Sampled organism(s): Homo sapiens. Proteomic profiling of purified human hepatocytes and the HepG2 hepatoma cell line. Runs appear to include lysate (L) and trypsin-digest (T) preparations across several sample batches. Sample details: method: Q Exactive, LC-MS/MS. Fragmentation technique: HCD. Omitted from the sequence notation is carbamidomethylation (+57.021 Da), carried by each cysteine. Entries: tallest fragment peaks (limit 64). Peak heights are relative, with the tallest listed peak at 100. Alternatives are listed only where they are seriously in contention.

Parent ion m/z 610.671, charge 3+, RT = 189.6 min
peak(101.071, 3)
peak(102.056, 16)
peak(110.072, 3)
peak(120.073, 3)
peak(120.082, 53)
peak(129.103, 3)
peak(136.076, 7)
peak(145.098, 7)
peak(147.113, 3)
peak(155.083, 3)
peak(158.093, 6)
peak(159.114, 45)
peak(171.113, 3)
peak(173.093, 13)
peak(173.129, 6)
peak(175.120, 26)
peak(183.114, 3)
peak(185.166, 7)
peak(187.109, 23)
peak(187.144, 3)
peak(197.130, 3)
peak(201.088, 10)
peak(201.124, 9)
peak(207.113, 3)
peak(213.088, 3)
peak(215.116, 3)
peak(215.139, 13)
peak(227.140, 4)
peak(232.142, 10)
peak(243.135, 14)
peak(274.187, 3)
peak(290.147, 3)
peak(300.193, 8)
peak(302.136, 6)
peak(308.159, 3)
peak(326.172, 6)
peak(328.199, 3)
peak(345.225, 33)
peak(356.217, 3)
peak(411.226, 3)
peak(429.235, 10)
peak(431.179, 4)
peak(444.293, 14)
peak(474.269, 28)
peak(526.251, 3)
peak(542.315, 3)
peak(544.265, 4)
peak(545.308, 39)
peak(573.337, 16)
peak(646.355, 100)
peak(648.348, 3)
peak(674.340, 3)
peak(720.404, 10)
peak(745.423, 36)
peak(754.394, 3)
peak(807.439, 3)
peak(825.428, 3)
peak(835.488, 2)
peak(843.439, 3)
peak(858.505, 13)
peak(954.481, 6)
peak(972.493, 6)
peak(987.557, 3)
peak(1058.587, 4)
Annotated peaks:
| m/z | ion |
|---|---|
| 175.12 | y1+ +R |
| 274.19 | y2+ +V |
| 345.23 | y3+ +A |
| 474.27 | y4+ +E |
| 545.31 | y5+ +A |
| 646.36 | y6+ +T |
| 745.42 | y7+ +V |
| 858.51 | y8+ +L |
| 987.56 | y9+ +E |
| 1058.59 | y10+ +A |
| 187.11 | b2+ +SV |
| 300.19 | b3+ +L |
| 429.24 | b4+ +E |
| 542.32 | b5+ +L |
| 972.49 | b9+ |
| 158.09 | y1-NH3+ |
| 328.20 | y3-NH3+ |
| 411.23 | b4-H2O+ |
| 754.39 | b7-H2O+ |
| 954.48 | b9-H2O+ |
| 159.11 | a2+ |
| 145.10 | int. TA-CO |
| 155.08 | int. TA-H2O |
| 171.11 | int. AV |
| 173.09 | int. TA |
| 173.13 | int. VT-CO |
| 183.11 | int. VT-H2O |
| 187.14 | int. LT-CO |
| 197.13 | int. LT-H2O |
| 201.09 | int. EA |
| 201.12 | int. VT |
| 215.14 | int. LT |
| 243.14 | int. LE |
| 302.14 | int. TEA |
| 356.22 | int. LEL |
| 431.18 | int. TEAE |
| 102.06 | imm(E) |
Possible identities:
#1 SVLELTEAELVTAEAVR, high, 99%
Modifications: none | Elemental formula: C79H136N20O29 | Monoisotopic mass: 1828.9782 Da | Bond coverage: 14 of 16 | Protein match: Cytosolic 10-formyltetrahydrofolate dehydrogenase (ALDH1L1, O75891) | Taxon: Homo sapiens | Order not shown by the fragments: S1-V2, T6-E7